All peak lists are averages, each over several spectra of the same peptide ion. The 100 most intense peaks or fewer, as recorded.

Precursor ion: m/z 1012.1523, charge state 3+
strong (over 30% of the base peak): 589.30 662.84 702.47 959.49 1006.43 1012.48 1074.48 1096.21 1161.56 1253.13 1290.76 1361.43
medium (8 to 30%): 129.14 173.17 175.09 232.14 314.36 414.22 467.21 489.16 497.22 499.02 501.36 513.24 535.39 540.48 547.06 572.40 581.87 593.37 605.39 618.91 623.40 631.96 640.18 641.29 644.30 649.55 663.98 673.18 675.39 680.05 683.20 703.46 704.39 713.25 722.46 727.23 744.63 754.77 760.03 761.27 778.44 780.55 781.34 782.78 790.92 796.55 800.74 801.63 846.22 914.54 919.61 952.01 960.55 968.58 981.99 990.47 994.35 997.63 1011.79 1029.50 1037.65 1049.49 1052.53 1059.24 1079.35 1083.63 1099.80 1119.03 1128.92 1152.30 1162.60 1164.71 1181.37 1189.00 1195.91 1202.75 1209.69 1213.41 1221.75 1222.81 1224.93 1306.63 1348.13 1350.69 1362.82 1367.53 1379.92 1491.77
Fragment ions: y_1 +R (175.09), y_2 +G (232.14), y_5 +NNE (589.30), y_6 +I (702.47), y_7 +V (801.63), y_9 +GT (959.49), y_10 +D (1074.48), y_11 +S (1161.56), y_12 +E (1290.76), y_13 +A (1361.43), y_14^2 +F (754.77), b_2 +TA (173.17), b_12^2 (649.55), b_13-H2O (1350.69), parent-H2O^3 (1006.43), y_6 iso1 (703.46), y_9 iso1 (960.55), y_11 iso1 (1162.60)
Likeliest peptide: TAIM(+15.99)EN(+0.98)AHLVLSAASFAESDGTVINNEGR (0.99)
Intensity explained: 25%
Organism: Escherichia coli

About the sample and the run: organism=Escherichia coli. Fragmented by HCD. MS2 resolution: low (0.5 m/z tolerance).